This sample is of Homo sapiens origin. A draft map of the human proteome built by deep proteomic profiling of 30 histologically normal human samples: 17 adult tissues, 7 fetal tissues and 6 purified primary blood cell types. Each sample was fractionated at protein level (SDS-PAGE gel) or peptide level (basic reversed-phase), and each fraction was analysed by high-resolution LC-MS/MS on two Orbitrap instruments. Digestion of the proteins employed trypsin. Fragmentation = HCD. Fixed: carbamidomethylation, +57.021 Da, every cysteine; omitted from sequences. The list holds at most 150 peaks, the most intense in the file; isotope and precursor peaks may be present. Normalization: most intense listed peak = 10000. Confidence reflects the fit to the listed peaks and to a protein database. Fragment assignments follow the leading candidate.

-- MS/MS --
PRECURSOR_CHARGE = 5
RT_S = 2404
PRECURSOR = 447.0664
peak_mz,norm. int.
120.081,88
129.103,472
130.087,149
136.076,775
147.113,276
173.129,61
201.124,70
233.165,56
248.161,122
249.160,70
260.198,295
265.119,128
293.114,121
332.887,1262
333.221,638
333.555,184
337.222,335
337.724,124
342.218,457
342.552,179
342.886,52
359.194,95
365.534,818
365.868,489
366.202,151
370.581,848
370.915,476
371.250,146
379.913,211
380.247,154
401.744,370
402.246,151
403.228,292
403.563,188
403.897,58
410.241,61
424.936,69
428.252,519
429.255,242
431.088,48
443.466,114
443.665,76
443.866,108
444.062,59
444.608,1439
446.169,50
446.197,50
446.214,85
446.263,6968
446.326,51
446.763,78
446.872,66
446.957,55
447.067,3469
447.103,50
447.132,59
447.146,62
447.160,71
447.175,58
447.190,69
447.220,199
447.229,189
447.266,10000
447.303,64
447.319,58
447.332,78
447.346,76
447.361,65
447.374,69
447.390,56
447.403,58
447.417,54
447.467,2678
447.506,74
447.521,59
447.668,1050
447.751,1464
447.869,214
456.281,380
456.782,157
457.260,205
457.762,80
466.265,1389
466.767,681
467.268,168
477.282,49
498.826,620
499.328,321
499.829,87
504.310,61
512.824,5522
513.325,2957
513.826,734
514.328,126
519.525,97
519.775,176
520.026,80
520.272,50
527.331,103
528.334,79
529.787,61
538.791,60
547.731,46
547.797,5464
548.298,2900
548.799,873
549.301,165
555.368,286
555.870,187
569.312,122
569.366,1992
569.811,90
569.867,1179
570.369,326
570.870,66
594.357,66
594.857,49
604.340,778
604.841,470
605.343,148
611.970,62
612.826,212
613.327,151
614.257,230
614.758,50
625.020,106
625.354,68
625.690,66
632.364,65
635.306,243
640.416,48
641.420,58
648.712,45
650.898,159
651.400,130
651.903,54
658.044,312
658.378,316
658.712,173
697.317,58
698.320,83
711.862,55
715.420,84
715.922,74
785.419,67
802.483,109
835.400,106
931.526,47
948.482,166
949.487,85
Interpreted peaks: 129.103 y1-H2O, 130.087 y1-NH3, 136.076 imm(Y), 147.113 y1, 173.129 internal IS-CO, 201.124 internal IS, 260.198 y2, 265.119 internal YE-CO, 293.114 internal YE, 337.222 y6(2+), 337.724 y6(2+) isotope, 342.218 b10(3+), 342.552 b10(3+) isotope, 342.886 b10(3+) 2nd isotope, 365.534 y9(3+), 365.868 y9(3+) isotope, 366.202 y9(3+) 2nd isotope, 379.913 b11(3+), 380.247 b11(3+) isotope, 401.744 y7(2+), 402.246 y7(2+) isotope, 403.228 y10(3+), 403.563 y10(3+) isotope, 403.897 y10(3+) 2nd isotope, 443.466 prec-H2O(5+), 443.665 prec-NH3(5+), 443.866 prec-NH3(5+) isotope, 447.067 prec(5+), 456.281 b9(2+), 456.782 b9(2+) isotope, 457.260 y8-H2O(2+), 457.762 y8-H2O(2+) isotope, 466.265 y8(2+), 466.767 y8(2+) isotope, 467.268 y8(2+) 2nd isotope, 477.282 b13(3+), 504.310 b10-NH3(2+), 512.824 b10(2+), 513.325 b10(2+) isotope, 513.826 b10(2+) 2nd isotope, 514.328 b10(2+) 3rd isotope, 538.791 y9-H2O(2+), 547.797 y9(2+), 548.298 y9(2+) isotope, 548.799 y9(2+) 2nd isotope, 549.301 y9(2+) 3rd isotope, 555.368 y5-NH3, 569.366 b11(2+), 569.867 b11(2+) isotope, 570.369 b11(2+) 2nd isotope, 570.870 b11(2+) 3rd isotope, 604.340 y10(2+), 604.841 y10(2+) isotope, 605.343 y10(2+) 2nd isotope, 625.020 b17(3+), 625.354 b17(3+) isotope, 625.690 b17(3+) 2nd isotope, 650.898 b12(2+), 651.400 b12(2+) isotope, 651.903 b12(2+) 2nd isotope, 658.044 b18(3+), 658.378 b18(3+) isotope, 658.712 b18(3+) 2nd isotope, 715.420 b13(2+), 715.922 b13(2+) isotope, 802.483 y7, 931.526 y8
Possible identities:
1. RGGVKRISGLIYEETRGVLK [90%]
Elemental formula: C98H171N31O28
Cleavages seen: 9 of 19
Taxon: Homo sapiens
Neutral mass: 2230.296 Da
Residues whose order the peaks leave open: R1-G9, T15-G17